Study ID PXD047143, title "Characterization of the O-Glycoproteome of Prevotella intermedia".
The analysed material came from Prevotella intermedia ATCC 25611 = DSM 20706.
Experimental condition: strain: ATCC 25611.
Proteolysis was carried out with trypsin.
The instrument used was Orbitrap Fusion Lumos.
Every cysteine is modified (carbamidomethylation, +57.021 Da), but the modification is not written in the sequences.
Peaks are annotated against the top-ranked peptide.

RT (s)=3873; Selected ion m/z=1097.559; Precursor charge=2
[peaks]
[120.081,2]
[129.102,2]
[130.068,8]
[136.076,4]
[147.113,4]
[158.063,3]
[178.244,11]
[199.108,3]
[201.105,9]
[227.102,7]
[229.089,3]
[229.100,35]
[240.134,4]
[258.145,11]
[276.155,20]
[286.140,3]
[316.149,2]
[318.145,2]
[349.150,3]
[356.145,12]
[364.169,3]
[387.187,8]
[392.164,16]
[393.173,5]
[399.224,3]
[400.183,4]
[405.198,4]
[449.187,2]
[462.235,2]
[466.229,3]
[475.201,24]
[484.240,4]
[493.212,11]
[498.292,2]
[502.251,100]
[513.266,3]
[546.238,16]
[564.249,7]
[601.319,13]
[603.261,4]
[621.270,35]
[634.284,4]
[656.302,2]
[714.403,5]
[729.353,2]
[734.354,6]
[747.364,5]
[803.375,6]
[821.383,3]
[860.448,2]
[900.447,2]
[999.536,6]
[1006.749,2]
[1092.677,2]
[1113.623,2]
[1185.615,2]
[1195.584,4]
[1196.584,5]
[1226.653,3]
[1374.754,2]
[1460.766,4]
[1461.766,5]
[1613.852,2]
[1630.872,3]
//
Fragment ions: [(120.081, "immonium F"), (129.102, "y1-H2O"), (130.068, "a1"), (136.076, "immonium Y"), (147.113, "y1"), (158.063, "b1"), (199.108, "PE-CO internal"), (201.105, "a2"), (227.102, "PE internal"), (229.100, "b2"), (258.145, "y2-H2O"), (276.155, "y2"), (286.140, "LGD internal"), (349.150, "SFN internal"), (356.145, "PEE internal"), (364.169, "a3"), (387.187, "y3-H2O"), (392.164, "b3"), (399.224, "LGDI internal"), (400.183, "NLGD internal"), (405.198, "y3"), (462.235, "LSFN internal"), (475.201, "b4-H2O"), (484.240, "y4-H2O"), (493.212, "b4"), (502.251, "y4"), (546.238, "b5-H2O"), (564.249, "b5"), (601.319, "y5"), (603.261, "b6-H2O"), (621.270, "b6"), (714.403, "y6"), (734.354, "b7"), (803.375, "b8-H2O"), (821.383, "b8"), (999.536, "y9"), (1195.584, "b11"), (1196.584, "b11 iso1"), (1226.653, "y11"), (1460.766, "y13"), (1461.766, "y13 iso1"), (1613.852, "y15-NH3"), (1630.872, "y15")]
First choice: (+26.02)-MAYTAGLSFNLGDIIVPEEK
Chance of being right: 0.85
Also possible: nothing close
Modifications: an acetaldehyde adduct on the N-terminus; Explained intensity: 87%; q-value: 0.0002; Protein match: DNA-directed RNA polymerase subunit beta' (rpoC, A0A2G9IHY2); Protein positions: 647-666; Organism: Prevotella intermedia; Observed mass: 2193.103 Da; Order taken from the database: N10-L11, G12-I14